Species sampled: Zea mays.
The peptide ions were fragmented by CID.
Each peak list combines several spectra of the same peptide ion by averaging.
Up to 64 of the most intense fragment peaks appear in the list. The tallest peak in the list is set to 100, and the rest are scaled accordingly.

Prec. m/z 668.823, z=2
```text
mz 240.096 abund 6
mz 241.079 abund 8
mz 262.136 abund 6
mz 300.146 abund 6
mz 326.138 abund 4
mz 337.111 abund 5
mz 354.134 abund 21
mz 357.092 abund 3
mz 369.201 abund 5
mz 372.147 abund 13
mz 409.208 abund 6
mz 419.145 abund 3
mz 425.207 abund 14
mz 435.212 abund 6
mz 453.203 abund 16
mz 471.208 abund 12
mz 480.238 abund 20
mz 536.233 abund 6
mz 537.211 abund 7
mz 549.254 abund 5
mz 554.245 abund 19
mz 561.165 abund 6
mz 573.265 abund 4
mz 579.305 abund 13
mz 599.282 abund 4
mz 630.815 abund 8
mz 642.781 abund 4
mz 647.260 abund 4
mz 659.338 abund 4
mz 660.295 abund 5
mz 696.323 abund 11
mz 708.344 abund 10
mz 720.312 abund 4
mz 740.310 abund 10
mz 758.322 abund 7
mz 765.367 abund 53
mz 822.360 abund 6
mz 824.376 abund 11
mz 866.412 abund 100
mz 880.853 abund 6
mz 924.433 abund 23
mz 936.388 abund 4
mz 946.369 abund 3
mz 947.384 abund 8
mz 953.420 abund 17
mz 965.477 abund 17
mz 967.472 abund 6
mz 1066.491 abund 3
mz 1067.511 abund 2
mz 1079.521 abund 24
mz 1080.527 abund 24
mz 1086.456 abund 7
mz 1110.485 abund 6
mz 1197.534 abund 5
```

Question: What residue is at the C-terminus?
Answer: Lysine (K).

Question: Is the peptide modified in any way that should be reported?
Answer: The answer is no.

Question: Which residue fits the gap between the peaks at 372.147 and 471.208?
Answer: Gap of 99.061 observed, consistent with residue mass 99.068 for valine (V).

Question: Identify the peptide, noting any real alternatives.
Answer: EQNVTGEVAFDK (99%)

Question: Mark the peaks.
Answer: b2-H2O = 240.096, b2-NH3 = 241.079, y2 = 262.136, int(EVA) = 300.146, b3-H2O = 354.134, b3 = 372.147, b4-H2O = 453.203, b4 = 471.208, y4 = 480.238, b5-H2O = 554.245, y5 = 579.305, precursor-NH3²⁺ = 660.295, y6 = 708.344, b7-H2O = 740.310, b7 = 758.322, y7 = 765.367, y8 = 866.412, y9 = 965.477, y10 = 1079.521, y10 M+1 = 1080.527

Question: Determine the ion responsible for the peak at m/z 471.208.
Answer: For m/z 471.208, the assignment is b4: the first 4 residues (EQNV), charge 1+.

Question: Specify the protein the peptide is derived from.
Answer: Alpha-copaene synthase (TPS8, Q29VN3), residues 459 to 470.

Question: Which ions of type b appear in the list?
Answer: b3, b4 and b7.